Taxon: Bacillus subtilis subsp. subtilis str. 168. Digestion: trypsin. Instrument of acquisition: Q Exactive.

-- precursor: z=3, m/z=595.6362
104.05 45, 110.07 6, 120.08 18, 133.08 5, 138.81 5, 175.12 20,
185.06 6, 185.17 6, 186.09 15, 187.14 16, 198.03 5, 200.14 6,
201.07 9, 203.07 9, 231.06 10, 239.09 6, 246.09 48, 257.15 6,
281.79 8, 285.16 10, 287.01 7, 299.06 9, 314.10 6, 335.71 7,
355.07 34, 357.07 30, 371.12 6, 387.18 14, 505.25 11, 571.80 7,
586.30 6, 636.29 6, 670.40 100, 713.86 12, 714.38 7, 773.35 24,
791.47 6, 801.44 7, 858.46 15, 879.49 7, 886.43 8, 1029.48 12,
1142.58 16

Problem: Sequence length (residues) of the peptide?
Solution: 16 residues in total.

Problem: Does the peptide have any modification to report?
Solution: Yes, it has methylation on E8.

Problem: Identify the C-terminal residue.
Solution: R, that is, arginine.

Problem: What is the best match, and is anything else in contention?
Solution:
* MNIGQVLE(me)LHMGMAAR, 0.90

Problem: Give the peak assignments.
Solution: 104.05 = immonium M | 110.07 = immonium H | 175.12 = y1 | 246.09 = b2 | 285.16 = int NIG | 387.18 = y7^2+ | 505.25 = y5 | 571.80 = y10^2+ | 636.29 = y6 | 713.86 = y13^2+ | 773.35 = y7 | 886.43 = y8 | 1029.48 = y9 | 1142.58 = y10

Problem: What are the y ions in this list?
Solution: y1, y5, y6, y7, y8, y9, y10 and y13.

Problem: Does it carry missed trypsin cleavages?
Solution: No, none.